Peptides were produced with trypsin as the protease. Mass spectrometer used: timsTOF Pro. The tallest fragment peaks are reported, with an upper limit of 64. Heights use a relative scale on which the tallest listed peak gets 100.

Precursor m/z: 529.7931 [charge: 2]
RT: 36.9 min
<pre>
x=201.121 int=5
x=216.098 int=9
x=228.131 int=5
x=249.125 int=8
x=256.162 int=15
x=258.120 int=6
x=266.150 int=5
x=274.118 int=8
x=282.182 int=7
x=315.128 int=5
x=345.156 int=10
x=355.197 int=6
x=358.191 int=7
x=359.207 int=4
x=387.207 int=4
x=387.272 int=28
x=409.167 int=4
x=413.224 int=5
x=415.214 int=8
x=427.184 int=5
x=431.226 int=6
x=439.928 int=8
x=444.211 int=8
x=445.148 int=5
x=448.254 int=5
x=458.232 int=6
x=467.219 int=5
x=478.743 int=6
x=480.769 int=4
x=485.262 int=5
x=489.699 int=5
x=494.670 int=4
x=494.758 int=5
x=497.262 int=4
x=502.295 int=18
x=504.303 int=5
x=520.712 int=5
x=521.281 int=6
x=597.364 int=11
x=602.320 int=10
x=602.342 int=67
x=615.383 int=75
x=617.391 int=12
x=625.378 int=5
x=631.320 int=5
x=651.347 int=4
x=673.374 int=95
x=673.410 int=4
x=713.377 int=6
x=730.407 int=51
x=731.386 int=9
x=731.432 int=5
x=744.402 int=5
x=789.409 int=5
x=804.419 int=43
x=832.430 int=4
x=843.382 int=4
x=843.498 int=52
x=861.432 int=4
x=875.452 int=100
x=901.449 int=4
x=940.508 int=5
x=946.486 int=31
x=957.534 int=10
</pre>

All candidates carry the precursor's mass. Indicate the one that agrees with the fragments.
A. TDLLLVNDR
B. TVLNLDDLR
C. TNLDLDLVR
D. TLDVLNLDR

C; TNLDLDLVR. Matches among the b and y ions: 1 for A, 2 for B, 8 for C and 1 for D.

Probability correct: 99%
Identified fragments: b2 216.098 | y3 387.272 | b4-NH3 427.184 | b4 444.211 | y4 502.295 | p-NH3^2 521.281 | y5-H2O 597.364 | y5 615.383 | y6-NH3 713.377 | y6 730.407 | y7 843.498 | y8-NH3 940.508 | y8 957.534
Looks chimeric with: LAAMAAVWAR (2+), giving b4 387.207 | y5 602.342 | y6 673.374 | y7 804.419 | y8 875.452